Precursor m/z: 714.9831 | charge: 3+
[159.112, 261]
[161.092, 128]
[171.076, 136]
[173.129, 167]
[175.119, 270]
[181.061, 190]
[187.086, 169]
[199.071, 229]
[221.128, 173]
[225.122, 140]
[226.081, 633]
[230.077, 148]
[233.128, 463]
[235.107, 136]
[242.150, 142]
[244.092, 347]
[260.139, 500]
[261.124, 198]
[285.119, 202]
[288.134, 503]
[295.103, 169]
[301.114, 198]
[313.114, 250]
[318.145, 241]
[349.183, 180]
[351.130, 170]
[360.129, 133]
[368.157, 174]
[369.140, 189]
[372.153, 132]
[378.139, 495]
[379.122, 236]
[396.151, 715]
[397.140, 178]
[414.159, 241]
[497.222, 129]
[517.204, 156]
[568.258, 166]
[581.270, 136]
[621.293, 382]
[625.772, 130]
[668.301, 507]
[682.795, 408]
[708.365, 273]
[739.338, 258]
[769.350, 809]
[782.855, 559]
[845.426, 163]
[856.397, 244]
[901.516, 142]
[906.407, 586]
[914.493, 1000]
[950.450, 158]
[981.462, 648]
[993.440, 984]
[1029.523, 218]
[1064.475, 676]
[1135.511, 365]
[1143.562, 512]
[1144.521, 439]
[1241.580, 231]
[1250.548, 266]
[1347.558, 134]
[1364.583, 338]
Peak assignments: 175.119 y1 +R; 349.183 y3 +SS; 581.270 y5 +TM; 668.301 y6 +S; 769.350 y7 +T; 906.407 y8 +H; 993.440 y9 +S; 497.222 y9++; 1064.475 y10 +A; 1135.511 y11 +A; 568.258 y11++; 1250.548 y12 +D; 625.772 y12++; 1364.583 y13 +N; 682.795 y13++; 739.338 y14++ +I; 782.855 y15++ +S; 244.092 b2 +EN; 1347.558 y13-NH3; 226.081 b2-H2O; 313.114 b3-H2O; 414.159 b4-H2O; 230.077 int. ND; 235.107 int. FS; 301.114 int. NDA; 372.153 int. NDAA
Candidate: ENSTFSINDAASHTSTMSSR
Confidence in the match: secure
Not ruled out: none in contention
Elemental formula: C85H135N27O36S
Calculated monoisotopic mass: 2141.9284 Da
Precursor error: -0.4 ppm
Intensity explained: 45%
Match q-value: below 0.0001
Observed mass: 2141.927 Da
Residues whose order the peaks leave open: E1-N2, S3-F5, T16-M17

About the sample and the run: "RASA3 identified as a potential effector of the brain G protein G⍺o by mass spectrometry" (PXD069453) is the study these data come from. Taxonomy: Mus musculus. Recorded for this sample: material: whole brain lysate immunoprecipitate; treatment: control IgG IP; extract: gel plug in-gel tryptic digest. The enzyme used for digestion was trypsin. Instrument of acquisition: Q Exactive Plus.